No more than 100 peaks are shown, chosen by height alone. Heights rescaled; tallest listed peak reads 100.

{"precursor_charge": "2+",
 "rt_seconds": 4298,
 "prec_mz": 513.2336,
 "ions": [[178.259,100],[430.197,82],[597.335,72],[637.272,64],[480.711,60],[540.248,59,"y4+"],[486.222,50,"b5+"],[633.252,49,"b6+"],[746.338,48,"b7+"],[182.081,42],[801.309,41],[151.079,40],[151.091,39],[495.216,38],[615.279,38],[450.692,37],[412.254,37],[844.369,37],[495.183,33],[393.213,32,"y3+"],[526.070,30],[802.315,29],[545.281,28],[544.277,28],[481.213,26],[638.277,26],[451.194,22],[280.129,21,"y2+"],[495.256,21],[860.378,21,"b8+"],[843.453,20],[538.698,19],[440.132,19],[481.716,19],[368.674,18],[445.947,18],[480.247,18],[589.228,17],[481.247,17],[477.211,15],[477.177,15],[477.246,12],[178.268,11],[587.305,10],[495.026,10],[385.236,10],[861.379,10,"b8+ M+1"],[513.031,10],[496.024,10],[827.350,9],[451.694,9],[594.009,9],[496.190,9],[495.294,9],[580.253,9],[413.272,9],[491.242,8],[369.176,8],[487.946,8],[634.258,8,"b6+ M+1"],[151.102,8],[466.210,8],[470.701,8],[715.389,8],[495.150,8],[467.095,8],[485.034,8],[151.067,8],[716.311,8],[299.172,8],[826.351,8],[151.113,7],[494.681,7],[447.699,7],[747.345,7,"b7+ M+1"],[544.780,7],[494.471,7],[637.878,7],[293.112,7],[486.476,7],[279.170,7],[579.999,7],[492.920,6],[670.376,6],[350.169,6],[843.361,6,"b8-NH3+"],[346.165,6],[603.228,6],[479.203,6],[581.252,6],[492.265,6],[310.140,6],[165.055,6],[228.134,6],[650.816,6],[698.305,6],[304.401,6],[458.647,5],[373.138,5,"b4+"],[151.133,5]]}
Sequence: GEADIM(+15.99)INF
P(correct): 98%
Competing matches: n/a
Elemental formula: C44H68N10O16S | Calculated monoisotopic mass: 1024.4535 Da | Share of listed intensity explained: 17% | Backbone bonds with an ion: 5 of 8 | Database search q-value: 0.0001 | Protein match: 72 kDa type IV collagenase (MMP2, P08253) | Location: 165-173 | Organism: Homo sapiens | Order not fixed by the main ion series: G1-D4

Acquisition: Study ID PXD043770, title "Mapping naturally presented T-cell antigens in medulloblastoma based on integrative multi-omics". The sample was taken from Homo sapiens. The peptides were measured without protease digestion. The peptide ions were fragmented by CID; the mass spectrometer was Orbitrap Fusion Lumos.